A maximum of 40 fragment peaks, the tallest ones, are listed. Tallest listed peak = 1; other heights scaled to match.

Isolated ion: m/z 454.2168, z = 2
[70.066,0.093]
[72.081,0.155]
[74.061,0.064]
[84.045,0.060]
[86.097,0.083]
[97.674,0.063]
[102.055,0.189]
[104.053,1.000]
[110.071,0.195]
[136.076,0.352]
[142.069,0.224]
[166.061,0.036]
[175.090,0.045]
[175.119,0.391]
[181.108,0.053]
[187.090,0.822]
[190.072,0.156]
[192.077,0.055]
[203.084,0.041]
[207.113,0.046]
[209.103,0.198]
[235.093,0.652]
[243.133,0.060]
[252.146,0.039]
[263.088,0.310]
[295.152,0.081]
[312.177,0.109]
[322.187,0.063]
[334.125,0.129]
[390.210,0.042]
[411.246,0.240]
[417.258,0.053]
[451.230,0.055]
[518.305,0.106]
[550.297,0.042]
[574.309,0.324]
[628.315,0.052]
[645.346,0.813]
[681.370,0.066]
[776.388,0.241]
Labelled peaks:
  175.119 y1 +R
  312.177 y2 +H
  411.246 y3 +V
  574.309 y4 +Y
  645.346 y5 +A
  776.388 y6 +M
  263.088 b2 +MM
  334.125 b3 +A
  295.152 y2-NH3
  628.315 y5-NH3
  235.093 a2
  175.090 int(MA-CO)
  203.084 int(MA)
  72.081 Imm-V
  104.053 Imm-M
  110.071 Imm-H
  136.076 Imm-Y
Proposed sequence: MMAYVHR (very strong, 99%)
Mods: none
Chemical formula: C39H62N12O9S2
Mass error: -1.5 ppm
Share of listed intensity explained: 66%
Cleavages seen: 6 of 6
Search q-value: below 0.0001
Source protein: Uncharacterized protein (LtaPh_2916800, A0A640KLS8)
Residues: 100-106
Taxon: Leishmania tarentolae
Measured neutral mass: 906.419 Da
Order not shown by the fragments: none
Likely interfering peptide: AHLEVEYTNRK, charge 3, m/z 453.91; its peaks: b2 209.103, b3 322.187, y3 417.258, b4 451.230, y4 518.305, b5 550.297, y5 681.370

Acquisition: Species listed for the study: Leishmania tarentolae and Trypanosoma cruzi cruzi. The proteins had been digested by trypsin. MS/MS on Q Exactive, fragmentation by HCD.